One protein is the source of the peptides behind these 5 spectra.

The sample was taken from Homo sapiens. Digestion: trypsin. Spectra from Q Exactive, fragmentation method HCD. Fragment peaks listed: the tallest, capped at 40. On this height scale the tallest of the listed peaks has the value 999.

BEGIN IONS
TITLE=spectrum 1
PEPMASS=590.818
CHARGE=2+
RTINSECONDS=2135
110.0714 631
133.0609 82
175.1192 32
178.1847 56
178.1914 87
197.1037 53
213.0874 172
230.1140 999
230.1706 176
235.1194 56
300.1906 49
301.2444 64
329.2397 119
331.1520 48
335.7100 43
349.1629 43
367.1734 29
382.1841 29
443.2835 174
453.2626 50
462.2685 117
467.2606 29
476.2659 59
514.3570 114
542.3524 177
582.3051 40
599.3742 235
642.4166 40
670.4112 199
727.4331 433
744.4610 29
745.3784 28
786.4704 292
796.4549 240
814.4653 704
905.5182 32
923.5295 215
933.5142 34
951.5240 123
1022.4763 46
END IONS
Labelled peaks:
Imm-H 110.07
y1 133.06
y2-NH3 213.09
y2 230.11
intact tag 230.17
HP internal 235.12
a1 301.24
b1 329.24
y3-H2O 349.16
y3 367.17
b2 443.28
b8-H2O²⁺ 467.26
b8²⁺ 476.27
a3 514.36
b3 542.35
precursor-NH3²⁺ 582.31
b4 599.37
a5 642.42
b5 670.41
b6 727.43
a7 786.47
b7-H2O 796.45
b7 814.47
a8 923.53
b8-H2O 933.51
b8 951.52
Proposed peptides:
- (tmt)-VNVGAGSHPN, 99%

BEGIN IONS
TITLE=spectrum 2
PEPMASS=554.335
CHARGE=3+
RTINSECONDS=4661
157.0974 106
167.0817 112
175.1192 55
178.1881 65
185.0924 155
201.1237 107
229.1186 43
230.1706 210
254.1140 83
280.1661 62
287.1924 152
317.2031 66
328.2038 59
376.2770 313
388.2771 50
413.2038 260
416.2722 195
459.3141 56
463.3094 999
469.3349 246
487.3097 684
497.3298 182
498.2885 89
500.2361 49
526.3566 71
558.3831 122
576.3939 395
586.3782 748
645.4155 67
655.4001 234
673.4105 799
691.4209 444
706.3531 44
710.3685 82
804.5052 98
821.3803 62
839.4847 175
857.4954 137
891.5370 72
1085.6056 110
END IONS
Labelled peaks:
SP-CO internal 157.10
SP-H2O internal 167.08
SP internal 185.09
SL internal 201.12
LD internal 229.12
intact tag 230.17
b1 317.20
y1 376.28
a2 388.28
PSLD internal 413.20
b2 416.27
a3 459.31
y2 463.31
b3 487.31
y3-H2O 558.38
y3 576.39
b4 586.38
a5 645.42
b5-H2O 655.40
b5 673.41
y4 691.42
y5 804.51
b7-H2O 839.48
b7 857.50
y6 891.54
b9 1085.61
Proposed peptides:
- (tmt)-SVAVSPSLDLSK(tmt), 99%

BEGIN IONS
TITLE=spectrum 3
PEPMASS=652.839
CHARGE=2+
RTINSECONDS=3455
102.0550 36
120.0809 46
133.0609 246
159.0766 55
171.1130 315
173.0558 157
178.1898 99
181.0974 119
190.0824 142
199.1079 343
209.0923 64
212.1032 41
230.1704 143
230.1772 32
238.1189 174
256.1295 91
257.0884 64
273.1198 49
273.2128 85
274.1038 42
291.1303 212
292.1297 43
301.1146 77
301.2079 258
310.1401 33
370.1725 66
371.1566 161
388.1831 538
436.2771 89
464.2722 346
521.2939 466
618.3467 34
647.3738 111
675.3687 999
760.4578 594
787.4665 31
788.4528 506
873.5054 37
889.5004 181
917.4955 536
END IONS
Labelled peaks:
Imm-E 102.06
y1 133.06
TG internal 159.08
GI internal 171.11
y2-NH3 173.06
PT-H2O internal 181.10
y2 190.08
PT internal 199.11
GPG internal 212.10
intact tag 230.17
PTG-H2O internal 238.12
PTG internal 256.13
y3-H2O 273.12
a1 273.21
y3-NH3 274.10
y3 291.13
b1 301.21
y4-H2O 370.17
y4-NH3 371.16
y4 388.18
a2 436.28
b2 464.27
b3 521.29
b4 618.35
a5 647.37
b5 675.37
a6 760.46
b6 788.45
a7 889.50
b7 917.50
Proposed peptides:
- (tmt)-AYGPGIEPTGN, 99%

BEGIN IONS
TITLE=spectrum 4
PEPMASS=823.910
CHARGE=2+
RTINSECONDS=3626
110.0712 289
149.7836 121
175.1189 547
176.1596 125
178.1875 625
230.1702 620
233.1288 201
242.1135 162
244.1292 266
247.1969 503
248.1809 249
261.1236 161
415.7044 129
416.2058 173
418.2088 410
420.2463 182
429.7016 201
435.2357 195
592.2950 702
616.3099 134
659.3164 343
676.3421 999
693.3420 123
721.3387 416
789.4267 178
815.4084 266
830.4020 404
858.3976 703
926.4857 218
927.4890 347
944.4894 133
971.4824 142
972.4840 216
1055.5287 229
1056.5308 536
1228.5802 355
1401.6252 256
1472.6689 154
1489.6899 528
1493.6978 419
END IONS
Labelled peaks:
Imm-H 110.07
y1 175.12
intact tag 230.17
PY-CO internal 233.13
PGS internal 242.11
PY internal 261.12
y3-NH3 418.21
b1 420.25
y3 435.24
b3 592.30
y6-NH3 659.32
y6 676.34
a4 693.34
b4 721.34
y7 789.43
a5 830.40
b5 858.40
y8 926.49
b6 971.48
y9 1055.53
Proposed peptides:
- (tmt)-W(kyn)GDEHIPGSPYR, 90%

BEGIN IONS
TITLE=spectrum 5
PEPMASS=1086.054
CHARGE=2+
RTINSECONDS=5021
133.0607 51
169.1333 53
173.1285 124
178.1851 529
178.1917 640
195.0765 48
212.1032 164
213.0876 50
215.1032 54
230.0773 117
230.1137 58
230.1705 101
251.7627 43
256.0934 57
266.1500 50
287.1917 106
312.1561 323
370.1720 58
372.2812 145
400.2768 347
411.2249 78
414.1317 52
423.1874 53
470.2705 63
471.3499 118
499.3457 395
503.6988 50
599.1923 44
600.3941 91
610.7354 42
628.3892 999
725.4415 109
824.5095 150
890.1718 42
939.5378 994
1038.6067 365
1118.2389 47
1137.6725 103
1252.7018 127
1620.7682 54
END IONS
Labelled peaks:
y1 133.06
TQ-H2O internal 212.10
y2-NH3 215.10
DN internal 230.08
TQ internal 230.11
intact tag 230.17
b1 287.19
PVD internal 312.16
a2 372.28
b2 400.28
PVDV internal 411.22
a3 471.35
b3 499.35
a4 600.39
b4 628.39
b5 725.44
b6 824.51
b7 939.54
b8 1038.61
b9 1137.67
b10 1252.70
Proposed peptides:
- (tmt)-GLVEPVDVVDNADGTQTVN, 99%

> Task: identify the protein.
Filamin-A (FLNA, P21333).